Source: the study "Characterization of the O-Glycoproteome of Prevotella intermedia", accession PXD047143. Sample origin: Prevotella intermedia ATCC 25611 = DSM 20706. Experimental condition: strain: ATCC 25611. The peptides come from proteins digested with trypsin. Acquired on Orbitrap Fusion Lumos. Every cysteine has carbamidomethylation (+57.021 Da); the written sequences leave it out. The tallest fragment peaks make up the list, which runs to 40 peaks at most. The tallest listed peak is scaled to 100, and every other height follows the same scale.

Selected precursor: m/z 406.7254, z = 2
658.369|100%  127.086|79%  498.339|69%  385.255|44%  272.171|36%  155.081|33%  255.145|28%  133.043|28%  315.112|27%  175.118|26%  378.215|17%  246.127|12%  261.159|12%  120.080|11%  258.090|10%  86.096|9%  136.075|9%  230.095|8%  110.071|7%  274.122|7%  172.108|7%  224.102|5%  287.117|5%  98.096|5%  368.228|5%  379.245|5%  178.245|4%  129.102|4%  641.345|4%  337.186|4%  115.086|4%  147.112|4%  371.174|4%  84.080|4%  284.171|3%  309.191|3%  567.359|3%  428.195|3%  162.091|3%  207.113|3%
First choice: GPCILPR
Probability: 0.99
PTMs: only the fixed ones | Formula: C35H61N11O9S | Calculated mass: 811.4374 Da | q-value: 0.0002 | Taxon: Prevotella intermedia
Labelled peaks:
86.096,immonium L/I
127.086,a2
133.043,immonium C(cam)
155.081,b2
175.118,y1
230.095,int PC-CO
246.127,int CI-CO
255.145,y2-NH3
258.090,int PC
272.171,y2
274.122,int CI
287.117,a3
315.112,b3
368.228,y3-NH3
371.174,int PCI
378.215,y6++
385.255,y3
428.195,b4
498.339,y4
641.345,y5-NH3
658.369,y5